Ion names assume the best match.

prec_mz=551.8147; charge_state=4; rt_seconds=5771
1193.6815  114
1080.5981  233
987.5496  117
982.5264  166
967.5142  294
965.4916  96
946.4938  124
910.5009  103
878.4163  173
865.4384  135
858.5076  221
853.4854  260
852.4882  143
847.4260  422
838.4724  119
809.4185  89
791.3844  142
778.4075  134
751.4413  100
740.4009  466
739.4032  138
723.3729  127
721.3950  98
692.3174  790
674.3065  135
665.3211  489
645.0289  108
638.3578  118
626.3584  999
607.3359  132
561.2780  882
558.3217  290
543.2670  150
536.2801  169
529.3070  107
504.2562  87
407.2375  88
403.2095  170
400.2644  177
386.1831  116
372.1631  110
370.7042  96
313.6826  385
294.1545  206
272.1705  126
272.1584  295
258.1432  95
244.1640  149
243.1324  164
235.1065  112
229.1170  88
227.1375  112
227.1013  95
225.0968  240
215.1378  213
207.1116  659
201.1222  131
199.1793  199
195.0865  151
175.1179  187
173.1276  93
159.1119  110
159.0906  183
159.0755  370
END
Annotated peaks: {"y1+ +R": 175.1179, "y2+ +P": 272.1705, "y3+ +K": 400.2644, "y4+ +E": 529.3070, "y5+ +P": 626.3584, "y5++": 313.6826, "y6+ +N": 740.4009, "y6++": 370.7042, "y7+ +L": 853.4854, "y8+ +E": 982.5264, "y16++": 910.5009, "y16+++": 607.3359, "b2+ +SA": 159.0755, "b3+ +L": 272.1584, "b16++": 838.4724, "b18+++ +EK": 645.0289, "y6-NH3+": 723.3729, "y8-NH3+": 965.4916, "a3+": 244.1640}
Candidate sequences:
- SALLAARPELTVELNPEKPR (confidence 0.99)
Modified residues: none
Elemental formula: C97H166N28O30
Error: -1.3 ppm
Intensity explained: 33%
Cleavages seen: 11 of 19
Organism: Sparus aurata
Neutral mass: 2203.230 Da
Residues the ladder does not order: S1-A2, A5-V12
Likely interfering peptide: GHVIEEISVMGTPMR, charge 3, m/z 552.61; its peaks: b2+ 195.0865, b3+ 294.1545, y3+ 403.2095, b4+ 407.2375, y4+ 504.2562, b5+ 536.2801, y5+ 561.2780, b6+ 665.3211, y6+ 692.3174, b7+ 778.4075, y7+ 791.3844, b8+ 865.4384, y8+ 878.4163

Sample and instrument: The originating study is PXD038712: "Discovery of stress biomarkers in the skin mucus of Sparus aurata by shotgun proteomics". Sample from Sparus aurata. The sample: material: skin mucus; treatment: hypoxia. Digestion protease: trypsin. The instrument in this experiment was Q Exactive.